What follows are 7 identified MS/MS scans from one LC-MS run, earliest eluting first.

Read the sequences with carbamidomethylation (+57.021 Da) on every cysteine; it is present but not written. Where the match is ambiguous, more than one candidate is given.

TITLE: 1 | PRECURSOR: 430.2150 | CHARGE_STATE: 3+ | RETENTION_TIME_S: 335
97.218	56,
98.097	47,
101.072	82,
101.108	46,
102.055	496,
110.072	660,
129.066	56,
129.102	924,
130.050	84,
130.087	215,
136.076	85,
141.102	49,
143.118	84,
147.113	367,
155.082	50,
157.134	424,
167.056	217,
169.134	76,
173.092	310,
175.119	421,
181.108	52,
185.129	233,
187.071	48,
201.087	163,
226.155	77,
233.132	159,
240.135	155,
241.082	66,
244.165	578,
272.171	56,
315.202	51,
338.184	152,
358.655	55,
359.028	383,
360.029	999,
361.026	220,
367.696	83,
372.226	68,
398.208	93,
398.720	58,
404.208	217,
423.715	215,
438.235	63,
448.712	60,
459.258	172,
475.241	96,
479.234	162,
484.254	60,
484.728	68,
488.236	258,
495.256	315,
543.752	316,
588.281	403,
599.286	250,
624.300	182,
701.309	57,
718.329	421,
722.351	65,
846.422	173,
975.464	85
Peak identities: y_1 +R = 175.119; y_2 +Y = 338.184; y_3 +H = 475.241; y_5 +EN = 718.329; y_6 +K = 846.422; y_6(2+) = 423.715; y_7 +E = 975.464; y_7(2+) = 488.236; y_9(2+) +AE = 588.281; b_2 +IA = 185.129; y_5-17 = 701.309; y_7-18(2+) = 479.234; y_8-18(2+) = 543.752; a_2 = 157.134; imm. K = 101.108; imm. E = 102.055; imm. H = 110.072; imm. Y = 136.076
Likeliest peptide: IAEEKENHYR (confidence 99%)
Modifications: none
Precursor neutral mass: 1287.623 Da

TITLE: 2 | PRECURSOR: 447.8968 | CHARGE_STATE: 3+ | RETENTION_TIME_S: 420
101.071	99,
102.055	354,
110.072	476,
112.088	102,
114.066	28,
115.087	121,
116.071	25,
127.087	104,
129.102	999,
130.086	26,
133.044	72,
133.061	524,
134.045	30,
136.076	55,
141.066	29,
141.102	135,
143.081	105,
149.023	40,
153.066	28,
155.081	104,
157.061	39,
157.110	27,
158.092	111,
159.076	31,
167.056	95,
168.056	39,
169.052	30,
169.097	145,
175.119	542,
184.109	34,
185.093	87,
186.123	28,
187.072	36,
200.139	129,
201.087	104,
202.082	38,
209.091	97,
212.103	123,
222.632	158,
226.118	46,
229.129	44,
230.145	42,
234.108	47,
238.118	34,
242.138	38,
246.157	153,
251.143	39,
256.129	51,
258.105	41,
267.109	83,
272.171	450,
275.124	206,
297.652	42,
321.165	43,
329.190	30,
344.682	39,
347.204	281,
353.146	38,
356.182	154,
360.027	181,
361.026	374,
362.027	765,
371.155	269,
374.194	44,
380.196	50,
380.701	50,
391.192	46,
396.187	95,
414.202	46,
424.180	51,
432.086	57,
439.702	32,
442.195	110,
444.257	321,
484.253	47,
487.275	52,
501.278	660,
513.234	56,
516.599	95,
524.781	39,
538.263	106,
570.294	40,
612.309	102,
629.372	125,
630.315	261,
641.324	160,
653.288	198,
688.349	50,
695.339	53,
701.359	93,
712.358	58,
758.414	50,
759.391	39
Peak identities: y_1 +R = 175.119; y_2 +A = 246.157; y_3 +T = 347.204; y_4 +P = 444.257; y_4(2+) = 222.632; y_5 +G = 501.278; y_5(2+) = 251.143; y_6 +E = 630.315; y_7 +A = 701.359; b_2 +AK = 200.139; b_6 = 570.294; b_7 +A = 641.324; b_7(2+) = 321.165; b_8 +A = 712.358; y_1-18 = 157.110; y_1-17 = 158.092; y_2-17 = 229.129; y_3-18 = 329.190; y_5-17 = 484.253; y_5-18(2+) = 242.138; y_6-18 = 612.309; b_8-17 = 695.339; PAS-18 internal = 238.118; PAS internal = 256.129; PASD internal = 371.155; PASDA internal = 442.195; PASDAA internal = 513.234; imm. E = 102.055; imm. R-17 = 112.088
Likeliest peptide: AKPASDAAEGPTAR (confidence 99%)
Modifications: none
Precursor neutral mass: 1340.669 Da

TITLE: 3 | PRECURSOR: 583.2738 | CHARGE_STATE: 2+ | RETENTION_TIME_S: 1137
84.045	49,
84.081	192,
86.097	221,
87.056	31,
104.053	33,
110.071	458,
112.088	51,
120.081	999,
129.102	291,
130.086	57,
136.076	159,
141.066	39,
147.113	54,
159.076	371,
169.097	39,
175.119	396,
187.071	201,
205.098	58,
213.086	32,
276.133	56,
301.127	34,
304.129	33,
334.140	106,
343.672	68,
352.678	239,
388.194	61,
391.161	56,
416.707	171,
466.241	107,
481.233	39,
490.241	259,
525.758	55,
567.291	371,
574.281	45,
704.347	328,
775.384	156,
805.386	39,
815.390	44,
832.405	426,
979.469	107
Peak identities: y_1 +R = 175.119; y_3 +YQ = 466.241; y_4 +T = 567.291; y_5 +H = 704.347; y_5(2+) = 352.678; y_6 +A = 775.384; y_6(2+) = 388.194; y_7 +G = 832.405; y_7(2+) = 416.707; y_8 +F = 979.469; y_8(2+) = 490.241; y_9(2+) +A = 525.758; b_2 +DA = 187.071; b_3 +F = 334.140; b_4 +G = 391.161; y_5-18(2+) = 343.672; y_8-18(2+) = 481.233; a_2 = 159.076; FG internal = 205.098; AFG internal = 276.133; imm. Q-17 = 84.045; imm. H = 110.071; imm. R-17 = 112.088; imm. F = 120.081; imm. Y = 136.076
Likeliest peptide: DAFGAHTYQR (confidence 99%)
Modifications: none
Precursor neutral mass: 1164.533 Da

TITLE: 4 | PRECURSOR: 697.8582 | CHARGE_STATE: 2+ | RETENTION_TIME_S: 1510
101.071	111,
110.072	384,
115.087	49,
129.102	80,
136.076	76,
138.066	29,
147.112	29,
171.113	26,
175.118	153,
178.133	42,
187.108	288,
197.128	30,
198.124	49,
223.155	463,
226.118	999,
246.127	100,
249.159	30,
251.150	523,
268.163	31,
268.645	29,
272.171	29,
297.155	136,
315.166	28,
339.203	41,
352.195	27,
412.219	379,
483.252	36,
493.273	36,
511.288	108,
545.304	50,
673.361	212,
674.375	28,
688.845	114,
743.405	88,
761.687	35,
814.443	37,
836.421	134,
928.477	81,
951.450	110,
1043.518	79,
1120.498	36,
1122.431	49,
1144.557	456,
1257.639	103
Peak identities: y_1 +R = 175.118; y_7 = 743.405; y_8 +A = 814.443; y_9 +N = 928.477; y_10 +D = 1043.518; y_11 +T = 1144.557; y_12 +L = 1257.639; b_2 +HL = 251.150; b_3 +T = 352.195; a_2 = 223.155; precursor-18(2+) = 688.845; AGP internal = 226.118; imm. H = 110.072
Likeliest peptide: HLTDNAGPTEALR (confidence 99%)
Modifications: none
Precursor neutral mass: 1393.702 Da

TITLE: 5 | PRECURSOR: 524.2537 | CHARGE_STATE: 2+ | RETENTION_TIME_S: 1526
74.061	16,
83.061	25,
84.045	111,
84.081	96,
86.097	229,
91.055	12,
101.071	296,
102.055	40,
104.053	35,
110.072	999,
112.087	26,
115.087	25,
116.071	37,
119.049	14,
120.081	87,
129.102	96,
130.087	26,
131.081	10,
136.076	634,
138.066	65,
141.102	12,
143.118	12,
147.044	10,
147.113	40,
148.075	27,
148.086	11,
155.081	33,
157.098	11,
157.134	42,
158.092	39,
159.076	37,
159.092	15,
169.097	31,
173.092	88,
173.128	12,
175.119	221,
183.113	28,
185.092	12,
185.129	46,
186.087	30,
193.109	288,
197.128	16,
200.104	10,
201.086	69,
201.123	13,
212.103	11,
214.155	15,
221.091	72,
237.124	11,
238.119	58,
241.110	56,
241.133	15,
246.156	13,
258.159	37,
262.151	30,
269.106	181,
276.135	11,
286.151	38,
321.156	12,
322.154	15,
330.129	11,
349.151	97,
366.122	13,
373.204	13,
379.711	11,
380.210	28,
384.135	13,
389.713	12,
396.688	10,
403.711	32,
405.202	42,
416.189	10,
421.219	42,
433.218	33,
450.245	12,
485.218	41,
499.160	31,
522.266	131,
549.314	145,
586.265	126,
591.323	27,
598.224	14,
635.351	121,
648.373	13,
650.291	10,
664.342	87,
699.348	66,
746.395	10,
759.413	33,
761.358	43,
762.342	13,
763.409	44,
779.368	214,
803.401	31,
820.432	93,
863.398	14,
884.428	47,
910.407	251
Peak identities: y_1 +R = 175.119; y_2 +M(ox) = 322.154; y_3 +Y = 485.218; y_4 +T = 586.265; y_5 +L = 699.348; y_7 +GQ = 884.428; b_2 +YG = 221.091; b_3 +Q = 349.151; y_1-17 = 158.092; y_3-64 = 421.219; y_4-64 = 522.266; y_5-64 = 635.351; y_6-64 = 763.409; y_6-18(2+) = 405.202; y_7-64 = 820.432; a_3 = 321.156; imm. T = 74.061; imm. Q-17 = 84.045; imm. L/I = 86.097; imm. Q = 101.071; imm. M = 104.053; imm. R-17 = 112.087; imm. Y = 136.076
Likeliest peptide: YGQLTYM(ox)R (confidence 90%)
Modifications: oxidation on M7
Precursor neutral mass: 1046.493 Da
Further peaks fit a co-eluting peptide: HMDDVFQR, charge 2, m/z 524.24; its peaks: b_2 = 269.106; b_3 = 384.135; y_3 = 450.245; b_4 = 499.160; y_4 = 549.314; b_5 = 598.224; y_5 = 664.342; y_6 = 779.368; y_7 = 910.407

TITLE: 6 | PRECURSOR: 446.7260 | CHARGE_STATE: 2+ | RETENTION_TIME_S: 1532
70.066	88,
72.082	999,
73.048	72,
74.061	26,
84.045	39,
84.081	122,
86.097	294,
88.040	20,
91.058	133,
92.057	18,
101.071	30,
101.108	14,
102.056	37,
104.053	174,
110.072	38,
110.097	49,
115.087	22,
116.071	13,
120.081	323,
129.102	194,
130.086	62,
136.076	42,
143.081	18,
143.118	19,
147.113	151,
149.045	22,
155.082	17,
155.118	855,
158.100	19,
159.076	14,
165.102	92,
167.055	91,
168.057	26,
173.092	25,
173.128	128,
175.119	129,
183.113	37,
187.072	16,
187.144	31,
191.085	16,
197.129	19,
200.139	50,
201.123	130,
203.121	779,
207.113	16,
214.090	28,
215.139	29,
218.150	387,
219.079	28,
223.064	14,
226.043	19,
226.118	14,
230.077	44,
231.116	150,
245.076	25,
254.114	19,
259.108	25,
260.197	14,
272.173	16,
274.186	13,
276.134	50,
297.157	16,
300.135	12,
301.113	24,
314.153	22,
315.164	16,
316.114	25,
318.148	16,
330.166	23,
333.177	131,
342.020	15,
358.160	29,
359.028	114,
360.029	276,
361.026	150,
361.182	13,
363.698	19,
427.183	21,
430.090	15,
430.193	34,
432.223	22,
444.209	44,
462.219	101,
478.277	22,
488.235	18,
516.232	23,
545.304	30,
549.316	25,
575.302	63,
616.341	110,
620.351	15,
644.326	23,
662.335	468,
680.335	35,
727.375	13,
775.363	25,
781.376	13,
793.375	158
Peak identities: y_1 +K = 147.113; y_2 +A = 218.150; y_3 +D = 333.177; y_4 +E = 462.219; y_5 +L = 575.302; y_6 +S = 662.335; y_7 +M = 793.375; b_2 +VM = 231.116; b_3 +S = 318.148; y_1-18 = 129.102; y_1-17 = 130.086; y_2-18 = 200.139; y_2-17 = 201.123; y_3-18 = 315.164; y_4-18 = 444.209; y_6-18 = 644.326; y_7-18 = 775.363; b_3-18 = 300.135; a_2 = 203.121; DA-28 internal = 159.076; DA internal = 187.072; MS-28 internal = 191.085; MS internal = 219.079; ED internal = 245.076; EDA internal = 316.114; SLE internal = 330.166; LED internal = 358.160; imm. V = 72.082; imm. E-18 = 84.045; imm. K-17 = 84.081; imm. L/I = 86.097; imm. D = 88.040; imm. K = 101.108; imm. E = 102.056; imm. M = 104.053
Likeliest peptide: VMSLEDAK (confidence 99%)
Modifications: none
Precursor neutral mass: 891.437 Da

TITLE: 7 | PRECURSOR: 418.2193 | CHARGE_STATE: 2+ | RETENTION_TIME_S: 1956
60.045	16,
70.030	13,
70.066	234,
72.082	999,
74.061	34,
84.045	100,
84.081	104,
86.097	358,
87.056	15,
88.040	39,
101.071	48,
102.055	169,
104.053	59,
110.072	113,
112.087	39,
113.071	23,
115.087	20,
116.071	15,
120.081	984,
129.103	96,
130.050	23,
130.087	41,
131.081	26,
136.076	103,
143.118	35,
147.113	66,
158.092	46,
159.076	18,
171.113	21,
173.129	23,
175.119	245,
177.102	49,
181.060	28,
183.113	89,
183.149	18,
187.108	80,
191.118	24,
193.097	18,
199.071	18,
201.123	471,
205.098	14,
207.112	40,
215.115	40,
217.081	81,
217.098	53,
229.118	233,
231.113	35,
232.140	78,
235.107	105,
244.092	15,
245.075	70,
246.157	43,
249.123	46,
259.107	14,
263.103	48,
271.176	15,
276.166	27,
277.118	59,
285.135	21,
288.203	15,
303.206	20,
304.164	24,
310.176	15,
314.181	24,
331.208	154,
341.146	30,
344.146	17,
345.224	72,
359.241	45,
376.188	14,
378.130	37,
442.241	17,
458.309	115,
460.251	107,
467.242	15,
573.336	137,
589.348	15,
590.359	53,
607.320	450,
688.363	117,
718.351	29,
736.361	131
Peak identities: y_1 +R = 175.119; y_2 +G = 232.140; y_3 +V = 331.208; y_4 +E = 460.251; y_5 +F = 607.320; y_5(2+) = 304.164; y_6 +E = 736.361; b_2 +VE = 229.118; b_3 +F = 376.188; y_1-17 = 158.092; y_2-17 = 215.115; y_3-17 = 314.181; y_4-18 = 442.241; y_6-18 = 718.351; a_2 = 201.123; EF-28 internal = 249.123; EF-18 internal = 259.107; EF internal = 277.118; imm. V = 72.082; imm. E-18 = 84.045; imm. E = 102.055; imm. R-17 = 112.087; imm. F = 120.081
Likeliest peptide: VEFEVGR (confidence 99%)
Modifications: none
Precursor neutral mass: 834.424 Da
Further peaks fit a co-eluting peptide: FDDLVAR, charge 2, m/z 418.22; its peaks: y_2 = 246.157; b_2 = 263.103; y_3 = 345.224; b_3 = 378.130; y_4 = 458.309; y_5 = 573.336; y_6 = 688.363

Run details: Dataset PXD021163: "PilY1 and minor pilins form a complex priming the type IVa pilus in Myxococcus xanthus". Organism of origin: Myxococcus xanthus DK 1622. Recorded for this sample: strain: DK1622 derivative. The enzyme used for digestion was trypsin. Acquisition was done on Q Exactive.